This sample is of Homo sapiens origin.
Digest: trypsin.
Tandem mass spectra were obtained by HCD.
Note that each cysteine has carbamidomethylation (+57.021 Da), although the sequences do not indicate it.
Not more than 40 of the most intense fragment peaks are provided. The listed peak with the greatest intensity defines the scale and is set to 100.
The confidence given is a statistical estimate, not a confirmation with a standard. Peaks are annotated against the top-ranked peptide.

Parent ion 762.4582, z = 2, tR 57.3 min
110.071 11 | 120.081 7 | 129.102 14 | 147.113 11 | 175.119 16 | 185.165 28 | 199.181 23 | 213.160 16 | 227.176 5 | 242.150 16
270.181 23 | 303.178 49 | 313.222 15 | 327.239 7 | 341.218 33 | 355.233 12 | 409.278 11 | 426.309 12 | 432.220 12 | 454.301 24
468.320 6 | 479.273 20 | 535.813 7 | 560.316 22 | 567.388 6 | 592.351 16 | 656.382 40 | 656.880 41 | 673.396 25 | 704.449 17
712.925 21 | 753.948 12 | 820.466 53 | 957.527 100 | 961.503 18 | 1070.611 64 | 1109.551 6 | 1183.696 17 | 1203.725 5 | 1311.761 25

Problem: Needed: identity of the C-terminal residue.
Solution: Arginine, i.e. R.

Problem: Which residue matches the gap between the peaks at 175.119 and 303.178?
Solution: The residue matching the gap of 128.059 is glutamine (Q), residue mass 128.059.

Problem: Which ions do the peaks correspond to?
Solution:
175.119 y(1) +R
303.178 y(2) +Q
432.220 y(3) +E
560.316 y(4) +K
673.396 y(5) +L
820.466 y(6) +F
957.527 y(7) +H
479.273 y(7)(2+)
1070.611 y(8) +L
535.813 y(8)(2+)
1183.696 y(9) +L
592.351 y(9)(2+)
1311.761 y(11) +GA
656.382 y(11)(2+)
712.925 y(12)(2+) +L
213.160 b(2) +VL
270.181 b(3) +G
341.218 b(4) +A
454.301 b(5) +L
567.388 b(6) +L
704.449 b(7) +H
1203.725 b(11)-18
185.165 a(2)
313.222 a(4)
426.309 a(5)
753.948 precursor-17(2+)
199.181 int. LL-28
227.176 int. LL
242.150 int. LGA
355.233 int. LGAL
110.071 imm H
120.081 imm F
656.880 y(11)(2+)+i

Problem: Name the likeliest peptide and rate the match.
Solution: VLGALLHFLKEQR (prob. 99%)

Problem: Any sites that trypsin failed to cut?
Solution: The sequence shows 1: after K10.